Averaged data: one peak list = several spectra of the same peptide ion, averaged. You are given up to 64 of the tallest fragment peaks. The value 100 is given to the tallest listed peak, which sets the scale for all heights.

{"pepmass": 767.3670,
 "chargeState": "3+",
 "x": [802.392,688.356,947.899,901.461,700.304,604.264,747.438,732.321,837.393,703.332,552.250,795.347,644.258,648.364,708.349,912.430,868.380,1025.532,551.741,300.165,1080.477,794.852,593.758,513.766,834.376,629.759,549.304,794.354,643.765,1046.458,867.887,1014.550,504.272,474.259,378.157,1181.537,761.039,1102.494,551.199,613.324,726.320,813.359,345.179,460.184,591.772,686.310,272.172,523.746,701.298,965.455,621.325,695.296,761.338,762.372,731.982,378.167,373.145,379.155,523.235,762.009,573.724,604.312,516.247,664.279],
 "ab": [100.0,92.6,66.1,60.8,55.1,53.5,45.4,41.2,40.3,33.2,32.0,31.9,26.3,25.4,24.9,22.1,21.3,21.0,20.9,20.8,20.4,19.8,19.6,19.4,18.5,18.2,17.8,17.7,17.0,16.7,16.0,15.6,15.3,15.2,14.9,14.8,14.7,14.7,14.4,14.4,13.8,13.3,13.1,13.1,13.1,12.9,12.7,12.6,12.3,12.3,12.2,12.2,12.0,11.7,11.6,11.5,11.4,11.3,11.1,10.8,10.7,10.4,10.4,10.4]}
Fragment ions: b3 379.155; y4 504.272; b10 2+ 643.765; b10 2+ iso1 644.258; y6 688.356; b11 2+ 700.304; y7 802.392; y8 901.461; y9 1014.550
Proposed peptide: SQYC(cam)DFKDELLVNPSEVTR (prob. 90%)
Modifications: carbamidomethylation on C4
Molecular formula: C99H154N26O35S
Calculated monoisotopic mass: 2299.0791 Da
Explained intensity: 27%
Backbone bonds with an ion: 6 of 18
Stretches of unproven order: S1-Y3, C4-L10, P14-S15, E16-R19

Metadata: This one is from Zea mays. Peptides were fragmented with CID.